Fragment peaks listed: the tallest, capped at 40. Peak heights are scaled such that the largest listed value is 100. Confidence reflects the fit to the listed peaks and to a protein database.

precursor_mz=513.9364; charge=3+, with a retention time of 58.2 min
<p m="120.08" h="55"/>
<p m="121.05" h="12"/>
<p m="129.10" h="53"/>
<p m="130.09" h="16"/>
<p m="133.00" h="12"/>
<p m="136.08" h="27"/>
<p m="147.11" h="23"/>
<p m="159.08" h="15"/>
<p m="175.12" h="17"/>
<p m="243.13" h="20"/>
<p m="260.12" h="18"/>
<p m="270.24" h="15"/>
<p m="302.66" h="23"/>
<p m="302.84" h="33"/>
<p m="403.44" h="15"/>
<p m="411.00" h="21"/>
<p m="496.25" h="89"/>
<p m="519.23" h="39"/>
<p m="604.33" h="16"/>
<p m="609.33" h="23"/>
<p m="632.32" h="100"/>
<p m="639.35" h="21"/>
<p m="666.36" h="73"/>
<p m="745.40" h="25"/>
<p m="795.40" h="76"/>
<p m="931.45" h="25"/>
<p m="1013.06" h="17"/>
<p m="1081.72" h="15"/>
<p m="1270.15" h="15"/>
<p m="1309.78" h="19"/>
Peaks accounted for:
y1: 175.12
y4: 496.25
y5: 609.33
y6: 666.36
y7: 795.40
b4: 519.23
b4++: 260.12
b5: 632.32
b6: 745.40
b8: 931.45
internal LE: 243.13
F immonium: 120.08
Suggested sequence: M[Oxidation]RQSILEGLSFSR [confident, 99%]
Chemical formula: C65H110N20O21S; Monoisotopic mass: 1538.7875 Da; Error: -0.1 ppm; Share of listed intensity explained: 60%; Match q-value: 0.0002; Precursor neutral mass: 1538.787 Da; Residues the ladder does not order: M1-S4, S10-S12

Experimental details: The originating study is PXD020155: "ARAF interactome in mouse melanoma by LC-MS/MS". Source species: Mus musculus. Experimental condition: strain: NRAS-mutated mouse melanoma cells; material: cultured melanoma cells; medium: HAM F-12 with 10% fetal bovine serum; extract: anti-ARAF immunoprecipitation, on-bead tryptic digest. Digestion enzyme: trypsin. Data were collected with HCD fragmentation on Q Exactive HF-X.